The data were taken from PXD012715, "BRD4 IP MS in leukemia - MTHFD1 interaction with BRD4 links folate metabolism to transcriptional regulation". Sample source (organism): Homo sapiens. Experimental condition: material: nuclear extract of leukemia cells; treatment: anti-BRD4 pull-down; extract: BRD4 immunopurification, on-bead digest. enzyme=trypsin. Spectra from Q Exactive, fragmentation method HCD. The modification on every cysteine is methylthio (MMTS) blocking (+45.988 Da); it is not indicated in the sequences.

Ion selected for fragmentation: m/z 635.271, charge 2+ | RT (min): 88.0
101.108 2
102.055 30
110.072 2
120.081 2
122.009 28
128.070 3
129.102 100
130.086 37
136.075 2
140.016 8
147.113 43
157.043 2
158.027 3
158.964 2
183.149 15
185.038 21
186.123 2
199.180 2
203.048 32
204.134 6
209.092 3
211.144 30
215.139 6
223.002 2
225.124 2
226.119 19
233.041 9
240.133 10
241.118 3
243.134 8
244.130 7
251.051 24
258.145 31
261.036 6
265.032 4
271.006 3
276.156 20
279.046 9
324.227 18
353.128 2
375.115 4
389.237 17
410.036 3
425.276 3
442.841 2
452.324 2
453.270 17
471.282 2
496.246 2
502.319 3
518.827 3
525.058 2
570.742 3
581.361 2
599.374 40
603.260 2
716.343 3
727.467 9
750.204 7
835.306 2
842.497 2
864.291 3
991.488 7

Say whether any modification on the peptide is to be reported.
Nope.

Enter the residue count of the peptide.
It has 10 residues.

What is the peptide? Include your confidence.
ECCDKPLLEK, 99%

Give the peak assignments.
101.108 → imm. K
102.055 → a(1)+
129.102 → y(1)-H2O+
130.086 → y(1)-NH3+
147.113 → y(1)+
183.149 → internal PL-CO
211.144 → internal PL
215.139 → internal LE-CO
225.124 → internal LE-H2O
243.134 → internal LE
244.130 → internal DK
251.051 → a(2)+
258.145 → y(2)-H2O+
261.036 → b(2)-H2O+
265.032 → internal CD
276.156 → y(2)+
279.046 → b(2)+
324.227 → internal PLL
389.237 → y(3)+
410.036 → b(3)-H2O+
452.324 → internal KPLL
453.270 → internal PLLE
496.246 → y(8)++
502.319 → y(4)+
525.058 → b(4)-H2O+
570.742 → y(9)++
581.361 → y(5)-H2O+
599.374 → y(5)+
727.467 → y(6)+
750.204 → b(6)-H2O+
842.497 → y(7)+
864.291 → b(7)-NH3+
991.488 → y(8)+

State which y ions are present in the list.
y1, y2, y3, y4, y5, y6, y7, y8 and y9.

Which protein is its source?
Albumin (ALB, P02769, Bos taurus), residues 300 to 309.